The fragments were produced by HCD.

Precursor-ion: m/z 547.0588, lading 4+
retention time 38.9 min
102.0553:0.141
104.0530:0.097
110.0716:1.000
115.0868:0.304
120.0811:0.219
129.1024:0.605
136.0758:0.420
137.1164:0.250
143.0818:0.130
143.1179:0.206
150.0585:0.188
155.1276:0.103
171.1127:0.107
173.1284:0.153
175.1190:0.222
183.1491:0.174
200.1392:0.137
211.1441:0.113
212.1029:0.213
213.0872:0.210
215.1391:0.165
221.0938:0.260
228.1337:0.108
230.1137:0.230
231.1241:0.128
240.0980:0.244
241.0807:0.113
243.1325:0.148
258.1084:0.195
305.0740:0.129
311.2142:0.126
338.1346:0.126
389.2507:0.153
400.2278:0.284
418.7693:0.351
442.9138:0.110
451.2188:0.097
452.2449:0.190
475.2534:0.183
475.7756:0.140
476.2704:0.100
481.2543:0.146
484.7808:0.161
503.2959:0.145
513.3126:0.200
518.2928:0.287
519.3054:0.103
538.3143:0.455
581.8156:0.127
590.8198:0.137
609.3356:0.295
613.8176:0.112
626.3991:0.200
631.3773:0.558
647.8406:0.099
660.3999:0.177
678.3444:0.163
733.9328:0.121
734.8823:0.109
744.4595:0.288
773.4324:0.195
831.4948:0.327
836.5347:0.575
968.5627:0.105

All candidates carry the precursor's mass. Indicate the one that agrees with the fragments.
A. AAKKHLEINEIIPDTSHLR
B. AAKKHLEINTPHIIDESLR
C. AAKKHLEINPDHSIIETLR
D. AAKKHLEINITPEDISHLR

C fits best.

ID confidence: 99%
What each peak is: {"Imm-E": 102.0553, "Imm-H": 110.0716, "a2": 115.0868, "b2": 143.0818, "y1": 175.1190, "b4++": 200.1392, "y3": 389.2507, "b12+++": 452.2449, "y8-H2O++": 475.7756, "y8-NH3++": 476.2704, "b13+++": 481.2543, "y8++": 484.7808, "b9++": 503.2959, "y4": 518.2928, "b5-NH3": 519.3054, "y10-H2O++": 581.8156, "y10++": 590.8198, "b11++": 609.3356, "y5": 631.3773, "y11++": 647.8406, "y6": 744.4595, "y7": 831.4948}